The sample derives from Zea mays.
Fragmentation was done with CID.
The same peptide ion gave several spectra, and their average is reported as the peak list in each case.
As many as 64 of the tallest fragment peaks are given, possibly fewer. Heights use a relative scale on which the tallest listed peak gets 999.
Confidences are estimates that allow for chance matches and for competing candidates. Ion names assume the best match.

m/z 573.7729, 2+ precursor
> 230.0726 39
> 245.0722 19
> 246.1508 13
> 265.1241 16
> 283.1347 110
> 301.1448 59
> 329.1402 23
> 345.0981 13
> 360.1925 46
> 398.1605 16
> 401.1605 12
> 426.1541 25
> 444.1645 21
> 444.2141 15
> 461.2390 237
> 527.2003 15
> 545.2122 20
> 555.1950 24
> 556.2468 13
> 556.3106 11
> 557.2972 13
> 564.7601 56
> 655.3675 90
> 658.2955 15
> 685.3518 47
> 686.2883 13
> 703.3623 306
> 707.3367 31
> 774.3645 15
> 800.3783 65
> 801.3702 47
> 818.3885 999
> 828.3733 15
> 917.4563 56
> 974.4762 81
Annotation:
y2	246.1508
y3	360.1925
y4	461.2390
y6	703.3623
y7	818.3885
y8	917.4563
y9	974.4762
b3	230.0726
b4	329.1402
b5	444.1645
b7	686.2883
y4-NH3	444.2141
y5-H2O	556.3106
y5-NH3	557.2972
y6-H2O	685.3518
y7-H2O	800.3783
y7-NH3	801.3702
b5-H2O	426.1541
b6-H2O	555.1950
a4	301.1448
a7	658.2955
prec-H2O++	564.7601
internal DE	245.0722
internal GVDE	401.1605
Leading candidate: GDGVDELTNAR
Assignment confidence: high
Alternatives: none
Elemental formula: C45H75N15O20 | Calculated monoisotopic mass: 1145.5313 Da | Backbone bonds with an ion: 7 of 10 | Order not fixed by the main ion series: G1-D2, E6-L7, A10-R11